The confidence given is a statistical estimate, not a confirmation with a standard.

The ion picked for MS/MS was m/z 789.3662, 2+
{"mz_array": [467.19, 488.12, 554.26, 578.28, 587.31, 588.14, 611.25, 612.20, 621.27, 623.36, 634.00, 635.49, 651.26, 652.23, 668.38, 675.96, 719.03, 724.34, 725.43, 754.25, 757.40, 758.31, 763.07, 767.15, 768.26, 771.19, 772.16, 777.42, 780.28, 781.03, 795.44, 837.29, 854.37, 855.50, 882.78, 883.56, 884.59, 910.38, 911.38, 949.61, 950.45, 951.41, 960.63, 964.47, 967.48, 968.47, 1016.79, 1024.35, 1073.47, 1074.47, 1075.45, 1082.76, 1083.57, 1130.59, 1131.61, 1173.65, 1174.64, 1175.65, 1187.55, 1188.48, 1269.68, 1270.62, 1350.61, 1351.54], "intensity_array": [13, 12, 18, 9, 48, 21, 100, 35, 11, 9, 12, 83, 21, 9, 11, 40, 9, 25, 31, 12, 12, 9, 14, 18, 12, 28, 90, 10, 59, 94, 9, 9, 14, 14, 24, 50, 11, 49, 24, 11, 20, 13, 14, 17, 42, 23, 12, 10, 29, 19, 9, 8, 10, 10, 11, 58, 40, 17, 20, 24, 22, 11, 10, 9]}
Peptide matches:
#1 GAVYNYDAIGSYER 99%
Formula: C70H100N18O24 | Theoretical neutral mass: 1576.7158 Da | Precursor error: +1.3 ppm | Bond coverage: 10 of 13 | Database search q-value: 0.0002 | From protein: Proteasome subunit beta (CHLRE_26g756797v5, A0A2K3CN11) | Precursor neutral mass: 1576.718 Da
Fragment ions: y3 (467.19); b5-17 (488.12); y4 (554.26); y5 (611.25); y5 iso1 (612.20); b6-17 (651.26); b6-17 iso1 (652.23); b6 (668.38); y11^2+ (675.96); y6 (724.34); y12^2+ (725.43); precursor-18^2+ (780.28); y7 (795.44); b8-17 (837.29); b8 (854.37); y8 (910.38); y8 iso1 (911.38); b9-17 (950.45); b9-17 iso1 (951.41); b9 (967.48); b9 iso1 (968.47); b10 (1024.35); y9 (1073.47); y9 iso1 (1074.47); y10 (1187.55); y11 (1350.61); y11 iso1 (1351.54)

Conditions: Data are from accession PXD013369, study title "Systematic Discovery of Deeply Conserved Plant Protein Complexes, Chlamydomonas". Taxon: Chlamydomonas reinhardtii. Experimental condition: run type: fraction series; strain: UTEX 2337 (cell wall-less); material: whole cells; extract: nuclear extract (CelLytic PN kit); method: size exclusion fractionation (BioSep-SEC-s4000), Orbitrap Fusion; fraction: 14. Digestion was done with trypsin. Fragments were measured at unit resolution, so match them within 0.5 m/z.